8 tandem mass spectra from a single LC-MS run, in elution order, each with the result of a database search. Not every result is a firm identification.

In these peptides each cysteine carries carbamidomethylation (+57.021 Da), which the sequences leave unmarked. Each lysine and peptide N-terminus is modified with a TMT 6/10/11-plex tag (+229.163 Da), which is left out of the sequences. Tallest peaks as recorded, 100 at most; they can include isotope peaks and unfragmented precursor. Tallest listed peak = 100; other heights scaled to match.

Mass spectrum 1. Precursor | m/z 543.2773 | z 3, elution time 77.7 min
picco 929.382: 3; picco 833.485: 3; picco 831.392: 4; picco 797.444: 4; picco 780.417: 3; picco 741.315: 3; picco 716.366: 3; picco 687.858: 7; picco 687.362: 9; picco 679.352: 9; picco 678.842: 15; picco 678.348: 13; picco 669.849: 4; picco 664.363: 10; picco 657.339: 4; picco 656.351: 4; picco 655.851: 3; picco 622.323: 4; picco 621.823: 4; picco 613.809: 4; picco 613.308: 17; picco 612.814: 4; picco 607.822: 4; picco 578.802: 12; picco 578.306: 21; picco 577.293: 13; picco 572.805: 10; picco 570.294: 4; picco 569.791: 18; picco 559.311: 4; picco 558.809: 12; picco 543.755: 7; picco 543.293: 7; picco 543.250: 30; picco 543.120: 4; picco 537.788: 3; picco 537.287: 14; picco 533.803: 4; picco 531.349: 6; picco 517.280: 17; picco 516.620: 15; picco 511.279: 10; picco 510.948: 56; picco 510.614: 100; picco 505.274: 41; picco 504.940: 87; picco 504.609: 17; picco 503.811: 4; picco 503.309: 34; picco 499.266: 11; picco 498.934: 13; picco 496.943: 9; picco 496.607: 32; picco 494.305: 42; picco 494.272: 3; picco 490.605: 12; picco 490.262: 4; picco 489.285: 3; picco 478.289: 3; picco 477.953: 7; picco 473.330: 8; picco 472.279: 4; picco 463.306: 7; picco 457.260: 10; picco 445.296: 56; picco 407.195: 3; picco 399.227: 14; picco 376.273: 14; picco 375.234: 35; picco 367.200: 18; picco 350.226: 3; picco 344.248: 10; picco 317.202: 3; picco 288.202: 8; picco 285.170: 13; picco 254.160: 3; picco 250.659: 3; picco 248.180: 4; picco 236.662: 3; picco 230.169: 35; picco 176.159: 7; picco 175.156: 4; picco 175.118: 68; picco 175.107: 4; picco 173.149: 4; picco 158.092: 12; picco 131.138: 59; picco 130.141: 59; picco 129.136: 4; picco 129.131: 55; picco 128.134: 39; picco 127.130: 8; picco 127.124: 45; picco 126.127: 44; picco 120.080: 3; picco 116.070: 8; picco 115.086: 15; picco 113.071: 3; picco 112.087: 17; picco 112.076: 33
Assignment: RNS[Phospho]LDRSDSIR, 0.99
Error: +3.6 ppm | Precursor neutral mass: 1626.810 Da
Peak identities: 112.087 is R-NH3 immonium; 126.127 is reporter; 127.124 is reporter; 127.130 is reporter; 128.134 is reporter; 129.131 is reporter; 129.136 is reporter; 130.141 is reporter; 131.138 is reporter; 158.092 is y1-NH3; 175.118 is y1; 230.169 is intact tag; 250.659 is b2++; 285.170 is b3-H3PO4++; 288.202 is y2; 367.200 is y6++; 375.234 is y3; 399.227 is b5-H3PO4++; 490.262 is y4; 510.614 is precursor-H3PO4+++; 510.948 is precursor-H3PO4+++ M+1; 511.279 is precursor-H3PO4+++ M+2; 577.293 is y5; 578.306 is b8-H3PO4++; 578.802 is b8-H3PO4++ M+1; 621.823 is b9-H3PO4++; 622.323 is b9-H3PO4++ M+1; 716.366 is y6-NH3; 797.444 is b5-H3PO4; 831.392 is y7-NH3

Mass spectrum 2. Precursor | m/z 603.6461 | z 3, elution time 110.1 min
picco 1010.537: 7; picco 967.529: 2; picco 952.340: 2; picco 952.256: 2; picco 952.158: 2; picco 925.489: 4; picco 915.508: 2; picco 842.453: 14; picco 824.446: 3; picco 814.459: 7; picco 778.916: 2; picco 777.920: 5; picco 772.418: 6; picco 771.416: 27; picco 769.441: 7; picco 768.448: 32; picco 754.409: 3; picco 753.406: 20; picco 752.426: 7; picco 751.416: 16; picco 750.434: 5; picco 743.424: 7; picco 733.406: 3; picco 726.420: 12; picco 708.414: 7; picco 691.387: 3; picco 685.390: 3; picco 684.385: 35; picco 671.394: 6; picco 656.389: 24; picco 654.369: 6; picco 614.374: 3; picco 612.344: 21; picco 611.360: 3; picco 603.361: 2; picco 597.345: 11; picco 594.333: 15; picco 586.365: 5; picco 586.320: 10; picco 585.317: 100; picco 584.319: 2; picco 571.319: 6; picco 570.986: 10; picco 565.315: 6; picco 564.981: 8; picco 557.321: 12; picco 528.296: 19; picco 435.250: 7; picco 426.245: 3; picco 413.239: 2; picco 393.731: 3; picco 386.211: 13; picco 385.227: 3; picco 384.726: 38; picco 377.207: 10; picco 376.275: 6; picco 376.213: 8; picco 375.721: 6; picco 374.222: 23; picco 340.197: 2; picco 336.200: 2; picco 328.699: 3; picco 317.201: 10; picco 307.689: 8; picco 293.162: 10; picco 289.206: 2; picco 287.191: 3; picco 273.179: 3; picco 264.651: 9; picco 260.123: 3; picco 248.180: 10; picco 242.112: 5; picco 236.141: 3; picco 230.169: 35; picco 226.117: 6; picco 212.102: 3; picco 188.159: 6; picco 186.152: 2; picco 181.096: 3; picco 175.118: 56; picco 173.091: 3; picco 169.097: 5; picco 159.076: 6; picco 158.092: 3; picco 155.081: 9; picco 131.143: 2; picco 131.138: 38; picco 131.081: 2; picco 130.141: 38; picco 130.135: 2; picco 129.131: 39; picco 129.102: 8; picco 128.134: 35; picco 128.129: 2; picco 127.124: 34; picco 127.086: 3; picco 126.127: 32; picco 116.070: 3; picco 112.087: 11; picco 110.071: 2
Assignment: SGPGGVSATPGS[Phospho]TIRR, 0.80; alternatively SGPGGVSATPGST[Phospho]IRR, 0.20
The site of the modification is ambiguous.
Precursor neutral mass: 1807.916 Da
Peak identities for the first candidate: 112.087 is R-NH3 immonium; 126.127 is reporter; 127.086 is internal GP-CO; 127.124 is reporter; 128.129 is reporter; 128.134 is reporter; 129.131 is reporter; 130.135 is reporter; 130.141 is reporter; 131.081 is internal SA-CO; 131.138 is reporter; 131.143 is reporter; 155.081 is internal GP; 158.092 is y1-NH3; 159.076 is internal SA; 173.091 is internal AT; 175.118 is y1; 212.102 is internal GPG; 230.169 is intact tag; 242.112 is internal SAT-H2O; 260.123 is internal SAT; 273.179 is y4++; 289.206 is a1; 307.689 is y5-H3PO4++; 317.201 is b1; 336.200 is y6-H3PO4++; 374.222 is b2; 384.726 is y7-H3PO4++; 385.227 is y7-H3PO4++ M+1; 435.250 is y8-H3PO4++; 528.296 is b4; 557.321 is a5; 570.986 is precursor-H3PO4+++; 571.319 is precursor-H3PO4+++ M+1; 585.317 is b5; 586.320 is b5 M+1; 614.374 is y5-H3PO4; 656.389 is a6; 671.394 is y6-H3PO4; 684.385 is b6; 685.390 is b6 M+1; 743.424 is a7; 753.406 is b7-H2O; 754.409 is b7-H2O M+1; 768.448 is y7-H3PO4; 771.416 is b7; 772.418 is b7 M+1; 814.459 is a8; 824.446 is b8-H2O; 842.453 is b8; 925.489 is b9-H2O

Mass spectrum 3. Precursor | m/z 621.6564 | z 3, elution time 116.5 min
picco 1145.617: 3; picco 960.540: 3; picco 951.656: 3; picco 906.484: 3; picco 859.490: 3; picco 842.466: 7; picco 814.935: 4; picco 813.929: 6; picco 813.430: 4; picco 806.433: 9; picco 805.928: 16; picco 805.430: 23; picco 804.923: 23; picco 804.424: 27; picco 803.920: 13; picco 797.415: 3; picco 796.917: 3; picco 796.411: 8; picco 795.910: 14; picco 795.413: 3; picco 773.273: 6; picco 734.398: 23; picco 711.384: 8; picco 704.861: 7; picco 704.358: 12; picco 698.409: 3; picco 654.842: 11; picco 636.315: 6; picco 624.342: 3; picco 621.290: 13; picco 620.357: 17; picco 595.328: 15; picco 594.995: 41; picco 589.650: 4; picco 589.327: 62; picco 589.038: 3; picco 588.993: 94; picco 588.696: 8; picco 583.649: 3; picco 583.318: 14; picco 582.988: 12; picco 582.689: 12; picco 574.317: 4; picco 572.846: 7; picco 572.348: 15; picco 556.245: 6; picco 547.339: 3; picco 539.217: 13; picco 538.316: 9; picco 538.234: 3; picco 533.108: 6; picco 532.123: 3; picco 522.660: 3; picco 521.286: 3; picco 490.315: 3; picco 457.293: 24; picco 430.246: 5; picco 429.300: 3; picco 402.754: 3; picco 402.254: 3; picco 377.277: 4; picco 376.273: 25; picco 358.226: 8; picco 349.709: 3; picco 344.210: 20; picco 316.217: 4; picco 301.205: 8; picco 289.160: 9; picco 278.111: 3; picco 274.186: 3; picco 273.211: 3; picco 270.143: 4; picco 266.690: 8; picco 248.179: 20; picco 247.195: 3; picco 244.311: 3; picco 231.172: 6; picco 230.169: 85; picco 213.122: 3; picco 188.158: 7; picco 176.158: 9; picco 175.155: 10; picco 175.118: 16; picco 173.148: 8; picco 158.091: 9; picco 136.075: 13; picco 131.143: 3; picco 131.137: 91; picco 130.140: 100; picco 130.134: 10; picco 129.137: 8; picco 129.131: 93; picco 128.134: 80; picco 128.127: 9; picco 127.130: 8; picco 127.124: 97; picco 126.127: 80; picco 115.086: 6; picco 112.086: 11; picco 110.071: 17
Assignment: NLYNATGSNS[Phospho]RK, 0.90; alternatively NLYNATGS[Phospho]NSRK, 0.10
The site of the modification is ambiguous.
Error: +1.1 ppm | Precursor neutral mass: 1861.947 Da
Peak identities for the first candidate: 112.086 is R-NH3 immonium; 126.127 is reporter; 127.124 is reporter; 127.130 is reporter; 128.127 is reporter; 128.134 is reporter; 129.131 is reporter; 129.137 is reporter; 130.134 is reporter; 130.140 is reporter; 131.137 is reporter; 131.143 is reporter; 136.075 is Y immonium; 230.169 is intact tag; 231.172 is intact tag M+1; 266.690 is y2++; 301.205 is y3-H3PO4++; 316.217 is a1; 344.210 is b1; 358.226 is y4-H3PO4++; 376.273 is y1; 377.277 is y1 M+1; 429.300 is a2; 430.246 is y6-H3PO4++; 457.293 is b2; 588.993 is precursor-H3PO4+++; 589.327 is precursor-H3PO4+++ M+1; 654.842 is y10-H3PO4++; 711.384 is y11-H3PO4++; 734.398 is b4; 859.490 is y6-H3PO4; 906.484 is b6; 960.540 is y7-H3PO4; 1145.617 is y9-H3PO4

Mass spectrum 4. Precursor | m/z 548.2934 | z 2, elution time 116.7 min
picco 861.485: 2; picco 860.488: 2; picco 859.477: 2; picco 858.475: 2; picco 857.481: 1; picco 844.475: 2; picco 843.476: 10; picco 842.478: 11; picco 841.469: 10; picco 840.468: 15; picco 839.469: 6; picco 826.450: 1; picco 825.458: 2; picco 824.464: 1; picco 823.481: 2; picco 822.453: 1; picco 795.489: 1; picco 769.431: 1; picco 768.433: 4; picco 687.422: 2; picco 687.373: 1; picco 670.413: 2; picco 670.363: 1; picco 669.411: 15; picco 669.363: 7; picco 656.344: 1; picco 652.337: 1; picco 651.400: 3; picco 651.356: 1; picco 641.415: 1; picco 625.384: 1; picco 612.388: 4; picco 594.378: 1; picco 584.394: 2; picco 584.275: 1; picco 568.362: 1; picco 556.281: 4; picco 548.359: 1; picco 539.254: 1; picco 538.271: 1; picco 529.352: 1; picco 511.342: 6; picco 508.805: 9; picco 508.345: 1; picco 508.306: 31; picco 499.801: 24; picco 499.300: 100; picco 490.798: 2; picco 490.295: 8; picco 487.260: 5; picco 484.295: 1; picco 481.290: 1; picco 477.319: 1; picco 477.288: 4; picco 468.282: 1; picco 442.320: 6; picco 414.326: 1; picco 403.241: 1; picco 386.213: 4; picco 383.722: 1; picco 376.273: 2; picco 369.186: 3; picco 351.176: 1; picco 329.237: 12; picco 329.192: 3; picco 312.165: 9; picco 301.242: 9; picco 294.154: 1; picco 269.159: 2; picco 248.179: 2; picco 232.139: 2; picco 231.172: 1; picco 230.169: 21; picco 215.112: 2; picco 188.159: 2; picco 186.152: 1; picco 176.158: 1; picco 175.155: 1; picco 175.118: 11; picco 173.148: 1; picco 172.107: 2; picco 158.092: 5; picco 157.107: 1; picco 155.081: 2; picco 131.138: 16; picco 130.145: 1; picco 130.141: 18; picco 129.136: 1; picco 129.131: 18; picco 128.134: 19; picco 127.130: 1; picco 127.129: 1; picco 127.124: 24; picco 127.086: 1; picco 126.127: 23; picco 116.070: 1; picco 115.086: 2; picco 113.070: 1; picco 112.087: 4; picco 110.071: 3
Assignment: VLS[Phospho]TGPGR, 0.95
Error: +3.1 ppm | Precursor neutral mass: 1094.572 Da
Peak identities: 112.087 is R-NH3 immonium; 126.127 is reporter; 127.086 is internal GP-CO; 127.124 is reporter; 127.129 is reporter; 127.130 is reporter; 128.134 is reporter; 129.131 is reporter; 129.136 is reporter; 130.141 is reporter; 130.145 is reporter; 131.138 is reporter; 155.081 is internal GP; 157.107 is y1-H2O; 158.092 is y1-NH3; 175.118 is y1; 215.112 is y2-NH3; 230.169 is intact tag; 231.172 is intact tag M+1; 232.139 is y2; 301.242 is a1; 312.165 is y3-NH3; 329.192 is y3; 329.237 is b1; 369.186 is y4-NH3; 386.213 is y4; 414.326 is a2; 442.320 is b2; 487.260 is y5; 499.300 is precursor-H3PO4++; 499.801 is precursor-H3PO4++ M+1; 511.342 is b3-H3PO4; 556.281 is y6-H3PO4; 612.388 is b4-H3PO4; 669.363 is y7-H3PO4; 669.411 is b5-H3PO4; 670.363 is y7-H3PO4 M+1; 670.413 is b5-H3PO4 M+1; 823.481 is b7-H3PO4

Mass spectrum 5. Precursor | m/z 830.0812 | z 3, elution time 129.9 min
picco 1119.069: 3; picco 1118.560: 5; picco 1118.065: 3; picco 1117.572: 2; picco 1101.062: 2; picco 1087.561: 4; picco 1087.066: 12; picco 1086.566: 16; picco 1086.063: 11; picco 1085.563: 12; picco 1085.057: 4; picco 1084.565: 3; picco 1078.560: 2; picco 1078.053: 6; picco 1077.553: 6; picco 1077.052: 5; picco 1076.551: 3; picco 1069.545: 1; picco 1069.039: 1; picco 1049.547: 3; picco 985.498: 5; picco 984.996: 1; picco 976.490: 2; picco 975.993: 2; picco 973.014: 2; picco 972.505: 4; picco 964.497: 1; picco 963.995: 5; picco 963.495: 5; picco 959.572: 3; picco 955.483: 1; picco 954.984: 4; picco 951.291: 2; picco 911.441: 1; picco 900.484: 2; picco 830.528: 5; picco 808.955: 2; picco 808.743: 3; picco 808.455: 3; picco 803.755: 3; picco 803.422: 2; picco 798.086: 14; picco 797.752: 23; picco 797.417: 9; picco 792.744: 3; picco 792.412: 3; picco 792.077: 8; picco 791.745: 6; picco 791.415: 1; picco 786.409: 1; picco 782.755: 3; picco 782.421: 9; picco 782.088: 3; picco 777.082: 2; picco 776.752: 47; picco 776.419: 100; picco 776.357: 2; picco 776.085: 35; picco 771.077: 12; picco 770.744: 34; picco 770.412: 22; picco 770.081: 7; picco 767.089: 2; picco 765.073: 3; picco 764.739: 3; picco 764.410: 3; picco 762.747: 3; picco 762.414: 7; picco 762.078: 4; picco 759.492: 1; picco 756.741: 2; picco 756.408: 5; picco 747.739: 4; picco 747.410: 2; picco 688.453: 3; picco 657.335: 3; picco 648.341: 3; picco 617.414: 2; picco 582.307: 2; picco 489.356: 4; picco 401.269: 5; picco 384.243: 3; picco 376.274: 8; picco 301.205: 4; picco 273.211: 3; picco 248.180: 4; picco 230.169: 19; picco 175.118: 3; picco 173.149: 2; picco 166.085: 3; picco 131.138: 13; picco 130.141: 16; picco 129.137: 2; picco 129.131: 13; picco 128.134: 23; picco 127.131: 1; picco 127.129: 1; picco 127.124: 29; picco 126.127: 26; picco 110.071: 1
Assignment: AM[Oxidation]S[Phospho]EERQRSEEAAAQLK, 0.85; alternatively another sequence or form, 0.15
Error: +0.9 ppm | Precursor neutral mass: 2487.222 Da
Peak identities: 126.127 is reporter; 127.124 is reporter; 127.129 is reporter; 127.131 is reporter; 128.134 is reporter; 129.131 is reporter; 129.137 is reporter; 130.141 is reporter; 131.138 is reporter; 230.169 is intact tag; 273.211 is a1; 301.205 is b1; 376.274 is y1; 384.243 is b2-CH4SO; 489.356 is y2; 617.414 is y3; 688.453 is y4; 759.492 is y5; 797.417 is precursor-H3PO4+++; 797.752 is precursor-H3PO4+++ M+1; 798.086 is precursor-H3PO4+++ M+2; 808.455 is y12++; 808.743 is precursor-CH4SO+++; 808.955 is y12++ M+1; 959.572 is y7

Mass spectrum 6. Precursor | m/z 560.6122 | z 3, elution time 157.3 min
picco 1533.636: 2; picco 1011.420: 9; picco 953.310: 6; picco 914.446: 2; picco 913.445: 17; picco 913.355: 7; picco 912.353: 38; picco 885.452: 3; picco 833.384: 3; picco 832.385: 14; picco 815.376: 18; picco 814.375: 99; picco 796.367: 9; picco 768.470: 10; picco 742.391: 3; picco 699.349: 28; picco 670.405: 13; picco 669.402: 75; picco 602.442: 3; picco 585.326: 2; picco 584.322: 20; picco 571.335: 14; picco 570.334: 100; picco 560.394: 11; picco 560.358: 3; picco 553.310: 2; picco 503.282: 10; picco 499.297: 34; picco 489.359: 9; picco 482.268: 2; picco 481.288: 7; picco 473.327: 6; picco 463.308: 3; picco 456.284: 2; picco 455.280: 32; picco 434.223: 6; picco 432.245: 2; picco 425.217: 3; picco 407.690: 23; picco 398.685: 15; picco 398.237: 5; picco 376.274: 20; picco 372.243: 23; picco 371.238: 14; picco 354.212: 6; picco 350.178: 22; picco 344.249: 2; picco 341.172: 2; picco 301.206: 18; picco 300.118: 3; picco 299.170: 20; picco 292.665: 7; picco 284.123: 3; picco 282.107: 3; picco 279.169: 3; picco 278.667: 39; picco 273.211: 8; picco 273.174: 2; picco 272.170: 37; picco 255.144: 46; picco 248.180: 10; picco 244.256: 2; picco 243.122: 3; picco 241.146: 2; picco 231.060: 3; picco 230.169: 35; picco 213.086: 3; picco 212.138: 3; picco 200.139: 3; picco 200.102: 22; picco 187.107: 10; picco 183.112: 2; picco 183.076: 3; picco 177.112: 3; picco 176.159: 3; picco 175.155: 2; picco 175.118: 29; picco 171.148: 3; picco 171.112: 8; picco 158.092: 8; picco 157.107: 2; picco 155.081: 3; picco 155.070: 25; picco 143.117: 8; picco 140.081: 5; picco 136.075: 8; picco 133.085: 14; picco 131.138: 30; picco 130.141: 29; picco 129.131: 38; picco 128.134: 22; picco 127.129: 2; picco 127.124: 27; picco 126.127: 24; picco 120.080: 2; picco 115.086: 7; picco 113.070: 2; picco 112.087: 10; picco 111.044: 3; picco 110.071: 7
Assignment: AAT[Phospho]EDDVVAQVPR, 0.99
Error: +1.0 ppm | Precursor neutral mass: 1678.815 Da
Peak identities: 112.087 is R-NH3 immonium; 126.127 is reporter; 127.124 is reporter; 127.129 is reporter; 128.134 is reporter; 129.131 is reporter; 130.141 is reporter; 131.138 is reporter; 143.117 is internal VA-CO; 157.107 is y1-H2O; 158.092 is y1-NH3; 171.112 is internal VA; 175.118 is y1; 200.102 is internal AQ; 230.169 is intact tag; 231.060 is internal DD; 255.144 is y2-NH3; 272.170 is y2; 273.174 is y2 M+1; 273.211 is a1; 299.170 is internal VAQ; 301.206 is b1; 344.249 is a2; 354.212 is y3-NH3; 371.238 is y3; 372.243 is b2; 398.237 is internal VVAQ; 455.280 is b3-H3PO4; 456.284 is b3-H3PO4 M+1; 481.288 is y4-H2O; 482.268 is y4-NH3; 499.297 is y4; 553.310 is y5-NH3; 570.334 is y5; 571.335 is y5 M+1; 584.322 is b4-H3PO4; 585.326 is b4-H3PO4 M+1; 669.402 is y6; 670.405 is y6 M+1; 699.349 is b5-H3PO4; 768.470 is y7; 814.375 is b6-H3PO4; 815.376 is b6-H3PO4 M+1; 912.353 is b6; 913.355 is b6 M+1; 913.445 is b7-H3PO4; 914.446 is b7-H3PO4 M+1; 1011.420 is b7

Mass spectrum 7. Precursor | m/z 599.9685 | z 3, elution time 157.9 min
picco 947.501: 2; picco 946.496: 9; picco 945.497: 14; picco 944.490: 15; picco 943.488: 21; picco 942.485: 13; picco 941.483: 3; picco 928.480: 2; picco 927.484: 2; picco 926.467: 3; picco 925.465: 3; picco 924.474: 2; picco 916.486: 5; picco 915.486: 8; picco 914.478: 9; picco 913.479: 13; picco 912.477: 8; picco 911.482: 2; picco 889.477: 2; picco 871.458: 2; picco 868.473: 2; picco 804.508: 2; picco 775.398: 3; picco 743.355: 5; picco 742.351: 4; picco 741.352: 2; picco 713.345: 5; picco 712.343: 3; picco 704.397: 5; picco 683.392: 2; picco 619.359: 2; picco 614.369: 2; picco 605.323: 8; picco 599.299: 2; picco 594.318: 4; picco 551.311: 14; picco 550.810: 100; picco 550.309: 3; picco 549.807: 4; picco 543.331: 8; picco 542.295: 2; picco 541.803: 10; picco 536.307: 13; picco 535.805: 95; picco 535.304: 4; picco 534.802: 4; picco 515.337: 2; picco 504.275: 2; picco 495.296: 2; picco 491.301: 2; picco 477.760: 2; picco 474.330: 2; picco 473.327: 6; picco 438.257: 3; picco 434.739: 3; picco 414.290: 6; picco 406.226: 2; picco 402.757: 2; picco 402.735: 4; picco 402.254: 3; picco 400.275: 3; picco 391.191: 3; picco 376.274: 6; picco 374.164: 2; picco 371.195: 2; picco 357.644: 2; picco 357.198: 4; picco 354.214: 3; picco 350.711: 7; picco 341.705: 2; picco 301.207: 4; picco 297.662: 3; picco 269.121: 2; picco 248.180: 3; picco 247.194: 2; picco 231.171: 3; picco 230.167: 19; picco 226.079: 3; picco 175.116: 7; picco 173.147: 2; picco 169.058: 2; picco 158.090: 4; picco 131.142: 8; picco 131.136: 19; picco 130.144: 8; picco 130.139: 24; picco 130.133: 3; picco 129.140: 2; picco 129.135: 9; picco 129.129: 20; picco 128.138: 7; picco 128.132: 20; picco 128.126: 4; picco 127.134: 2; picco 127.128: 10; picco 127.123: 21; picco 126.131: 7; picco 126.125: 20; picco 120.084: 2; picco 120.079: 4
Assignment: ALEAS[Phospho]QGQVTLSER, 0.90
Error: -2.0 ppm | Precursor neutral mass: 1796.884 Da
Peak identities: 126.125 is reporter; 126.131 is reporter; 127.123 is reporter; 127.128 is reporter; 127.134 is reporter; 128.126 is reporter; 128.132 is reporter; 128.138 is reporter; 129.129 is reporter; 129.135 is reporter; 129.140 is reporter; 130.133 is reporter; 130.139 is reporter; 130.144 is reporter; 131.136 is reporter; 131.142 is reporter; 158.090 is y1-NH3; 175.116 is y1; 230.167 is intact tag; 231.171 is intact tag M+1; 301.207 is b1; 374.164 is y3-NH3; 391.191 is y3; 414.290 is b2; 504.275 is y4; 515.337 is a3; 543.331 is b3; 605.323 is y5; 614.369 is b4; 683.392 is b5-H3PO4; 704.397 is y6; 868.473 is b7-H3PO4; 871.458 is y8-H2O; 889.477 is y8

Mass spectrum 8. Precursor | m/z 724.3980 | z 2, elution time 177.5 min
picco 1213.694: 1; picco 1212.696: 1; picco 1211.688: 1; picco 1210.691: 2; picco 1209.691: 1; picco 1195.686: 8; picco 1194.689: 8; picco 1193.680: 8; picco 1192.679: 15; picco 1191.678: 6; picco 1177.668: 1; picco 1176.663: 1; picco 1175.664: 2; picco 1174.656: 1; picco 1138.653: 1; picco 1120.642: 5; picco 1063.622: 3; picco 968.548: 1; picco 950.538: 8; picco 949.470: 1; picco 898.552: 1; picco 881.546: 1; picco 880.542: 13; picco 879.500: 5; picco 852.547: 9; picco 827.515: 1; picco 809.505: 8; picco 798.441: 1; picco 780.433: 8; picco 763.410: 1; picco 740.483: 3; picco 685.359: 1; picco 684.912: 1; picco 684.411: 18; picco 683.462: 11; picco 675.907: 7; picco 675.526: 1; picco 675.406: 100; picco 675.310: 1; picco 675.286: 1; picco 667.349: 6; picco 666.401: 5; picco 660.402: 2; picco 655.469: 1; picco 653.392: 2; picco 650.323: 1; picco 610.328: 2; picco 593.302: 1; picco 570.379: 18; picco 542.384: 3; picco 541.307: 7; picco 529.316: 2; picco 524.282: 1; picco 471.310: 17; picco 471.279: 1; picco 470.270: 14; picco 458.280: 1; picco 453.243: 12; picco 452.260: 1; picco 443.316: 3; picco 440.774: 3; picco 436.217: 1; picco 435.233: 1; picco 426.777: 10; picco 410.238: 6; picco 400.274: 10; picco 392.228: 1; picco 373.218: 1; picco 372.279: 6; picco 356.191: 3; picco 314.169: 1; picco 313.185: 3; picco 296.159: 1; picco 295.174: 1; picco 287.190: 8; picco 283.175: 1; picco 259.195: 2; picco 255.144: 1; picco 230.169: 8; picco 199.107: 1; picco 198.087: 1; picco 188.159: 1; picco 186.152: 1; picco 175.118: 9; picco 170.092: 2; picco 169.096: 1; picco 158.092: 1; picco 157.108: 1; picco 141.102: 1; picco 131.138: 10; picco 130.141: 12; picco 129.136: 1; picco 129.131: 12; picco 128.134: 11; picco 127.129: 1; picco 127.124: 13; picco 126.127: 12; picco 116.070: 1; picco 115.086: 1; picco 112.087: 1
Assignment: GLAVLGS[Phospho]APPTR, 0.99
Error: +1.1 ppm | Precursor neutral mass: 1446.781 Da
Peak identities: 112.087 is R-NH3 immonium; 126.127 is reporter; 127.124 is reporter; 127.129 is reporter; 128.134 is reporter; 129.131 is reporter; 129.136 is reporter; 130.141 is reporter; 131.138 is reporter; 141.102 is internal AP-CO; 157.108 is y1-H2O; 158.092 is y1-NH3; 169.096 is internal AP; 175.118 is y1; 199.107 is internal PT; 230.169 is intact tag; 259.195 is a1; 287.190 is b1; 296.159 is internal PPT; 356.191 is y3-NH3; 372.279 is a2; 373.218 is y3; 400.274 is b2; 443.316 is a3; 452.260 is y4-H2O; 453.243 is y4-NH3; 470.270 is y4; 471.310 is b3; 524.282 is y5-NH3; 541.307 is y5; 542.384 is a4; 570.379 is b4; 610.328 is y6-H3PO4; 655.469 is a5; 667.349 is y7-H3PO4; 675.406 is precursor-H3PO4++; 675.907 is precursor-H3PO4++ M+1; 683.462 is b5; 740.483 is b6; 780.433 is y8-H3PO4; 809.505 is b7-H3PO4; 879.500 is y9-H3PO4; 880.542 is b8-H3PO4; 881.546 is b8-H3PO4 M+1; 950.538 is y10-H3PO4; 1063.622 is y11-H3PO4

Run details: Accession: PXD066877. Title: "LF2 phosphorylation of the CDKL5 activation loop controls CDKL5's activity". Species of origin: Chlamydomonas reinhardtii. Conditions of this sample: method: TMT 6-plex, Q Exactive Plus. The peptides come from proteins digested with trypsin. Fragment ions were generated by HCD.